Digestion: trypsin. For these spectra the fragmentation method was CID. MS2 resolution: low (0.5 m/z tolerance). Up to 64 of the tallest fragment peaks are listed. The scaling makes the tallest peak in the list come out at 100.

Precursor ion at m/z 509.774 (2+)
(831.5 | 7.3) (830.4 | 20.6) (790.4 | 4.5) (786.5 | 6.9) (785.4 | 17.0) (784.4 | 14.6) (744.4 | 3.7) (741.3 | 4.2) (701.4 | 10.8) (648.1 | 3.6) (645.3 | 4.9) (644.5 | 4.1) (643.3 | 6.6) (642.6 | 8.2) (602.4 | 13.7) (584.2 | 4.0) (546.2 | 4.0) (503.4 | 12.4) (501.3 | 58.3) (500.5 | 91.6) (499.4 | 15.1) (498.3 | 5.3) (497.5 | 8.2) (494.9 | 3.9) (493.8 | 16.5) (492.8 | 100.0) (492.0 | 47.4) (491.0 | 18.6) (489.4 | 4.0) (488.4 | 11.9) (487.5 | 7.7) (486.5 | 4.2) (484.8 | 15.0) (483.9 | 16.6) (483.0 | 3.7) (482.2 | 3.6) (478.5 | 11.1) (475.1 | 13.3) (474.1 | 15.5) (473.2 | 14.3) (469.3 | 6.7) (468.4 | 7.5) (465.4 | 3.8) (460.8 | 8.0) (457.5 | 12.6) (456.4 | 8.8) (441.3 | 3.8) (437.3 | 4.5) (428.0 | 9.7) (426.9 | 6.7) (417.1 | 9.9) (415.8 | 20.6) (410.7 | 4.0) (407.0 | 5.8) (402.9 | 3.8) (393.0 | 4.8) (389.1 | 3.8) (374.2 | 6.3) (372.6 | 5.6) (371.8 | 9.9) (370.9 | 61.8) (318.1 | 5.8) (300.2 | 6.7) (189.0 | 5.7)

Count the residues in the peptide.
Residues: 9.

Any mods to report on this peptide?
The answer is no.

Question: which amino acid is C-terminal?
Lysine, symbol K.

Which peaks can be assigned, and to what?
374.2,y(3) +VQK
473.2,y(4) +V
602.4,y(5) +E
701.4,y(6) +V
830.4,y(7) +E
415.8,y(7)^2
189.0,b(2) +ST
318.1,b(3) +E
417.1,b(4) +V
546.2,b(5) +E
645.3,b(6) +V
744.4,b(7) +V
584.2,y(5)-H2O
300.2,b(3)-H2O
500.5,precursor-H2O^2
831.5,y(7) 13C

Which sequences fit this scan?
STEVEVVQK
Match confidence: 99%
Other contenders: none

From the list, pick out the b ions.
b2, b3, b4, b5, b6 and b7.

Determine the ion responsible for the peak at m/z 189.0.
At m/z 189.0: b(2), corresponding to the first 2 residues (ST), charge 1+.

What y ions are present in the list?
y3, y4, y5, y6 and y7.

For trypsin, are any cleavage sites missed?
None were missed.